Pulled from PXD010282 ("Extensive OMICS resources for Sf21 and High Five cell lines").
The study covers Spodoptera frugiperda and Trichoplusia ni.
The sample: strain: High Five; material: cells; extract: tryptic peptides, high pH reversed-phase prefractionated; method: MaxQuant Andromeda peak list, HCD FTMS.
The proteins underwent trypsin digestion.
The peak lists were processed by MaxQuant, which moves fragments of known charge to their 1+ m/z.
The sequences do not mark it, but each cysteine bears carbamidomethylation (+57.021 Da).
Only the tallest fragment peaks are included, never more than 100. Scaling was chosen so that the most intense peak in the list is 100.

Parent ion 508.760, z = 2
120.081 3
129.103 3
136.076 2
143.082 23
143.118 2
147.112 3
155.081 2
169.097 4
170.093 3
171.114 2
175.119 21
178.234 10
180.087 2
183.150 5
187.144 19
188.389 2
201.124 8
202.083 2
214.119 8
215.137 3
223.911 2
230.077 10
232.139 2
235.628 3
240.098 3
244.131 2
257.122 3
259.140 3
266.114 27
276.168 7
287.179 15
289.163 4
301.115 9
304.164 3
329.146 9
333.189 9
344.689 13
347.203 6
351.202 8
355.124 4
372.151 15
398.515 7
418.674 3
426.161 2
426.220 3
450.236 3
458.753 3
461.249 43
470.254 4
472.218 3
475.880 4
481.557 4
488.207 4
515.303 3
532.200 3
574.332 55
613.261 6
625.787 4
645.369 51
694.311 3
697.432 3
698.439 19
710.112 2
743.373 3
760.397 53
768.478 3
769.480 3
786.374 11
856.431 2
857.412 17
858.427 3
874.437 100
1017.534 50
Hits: {"(carb)-VNDALNATR": 0.75}
Neutral mass: 1015.505 Da
Fragment assignments: [(874.44, "y8"), (574.33, "y5"), (760.40, "y7"), (645.37, "y6"), (461.25, "y4"), (143.08, "b1"), (175.12, "y1"), (857.41, "y8-NH3"), (372.15, "b3"), (230.08, "int. ND"), (301.12, "int. NDA"), (276.17, "y2"), (347.20, "y3"), (355.12, "b3-NH3"), (259.14, "y2-NH3"), (240.10, "b2-NH3"), (743.37, "y7-NH3"), (257.12, "b2"), (856.43, "y8-H2O"), (202.08, "int. ND-CO"), (426.16, "b4-NH3")]